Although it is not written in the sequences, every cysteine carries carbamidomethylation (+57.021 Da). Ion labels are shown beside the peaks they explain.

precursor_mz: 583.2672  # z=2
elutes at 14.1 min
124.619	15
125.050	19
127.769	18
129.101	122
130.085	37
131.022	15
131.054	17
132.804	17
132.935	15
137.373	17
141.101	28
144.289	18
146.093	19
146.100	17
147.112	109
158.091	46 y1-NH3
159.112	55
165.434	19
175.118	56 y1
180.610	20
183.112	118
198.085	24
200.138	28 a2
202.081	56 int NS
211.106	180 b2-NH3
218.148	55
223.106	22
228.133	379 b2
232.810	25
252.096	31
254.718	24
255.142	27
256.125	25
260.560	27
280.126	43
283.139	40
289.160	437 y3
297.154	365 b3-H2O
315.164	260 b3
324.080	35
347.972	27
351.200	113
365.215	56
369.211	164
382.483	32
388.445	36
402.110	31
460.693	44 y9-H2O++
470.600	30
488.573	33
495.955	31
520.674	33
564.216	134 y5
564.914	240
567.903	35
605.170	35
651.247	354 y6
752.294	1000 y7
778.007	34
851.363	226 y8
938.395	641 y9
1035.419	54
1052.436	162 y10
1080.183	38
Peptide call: INSVTSCDGGR
Posterior probability: 99%
Modified residues: only the fixed ones
Elemental formula: C44H76N16O19S
Theoretical neutral mass: 1164.5193 Da
Mass error: +0.4 ppm
Backbone bonds with an ion: 8 of 10
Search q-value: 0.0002
Protein match: RHO1 GDP-GTP exchange protein 2 (ROM2, P51862)
Location: 1037-1047
Taxon: Saccharomyces cerevisiae
Measured neutral mass: 1164.520 Da

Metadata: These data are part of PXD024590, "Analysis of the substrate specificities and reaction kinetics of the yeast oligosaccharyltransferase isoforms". The sample under study is from Saccharomyces cerevisiae. Sample conditions: strain: BY4742 derivative; material: purified oligosaccharyltransferase complex; genotype: OST3 complex only (ost6 deletion, OST3 overexpression, OST4-1D4 tag); extract: tryptic peptides, EndoH deglycosylated. Protease: trypsin. Fragment spectra were generated by HCD and measured on Q Exactive.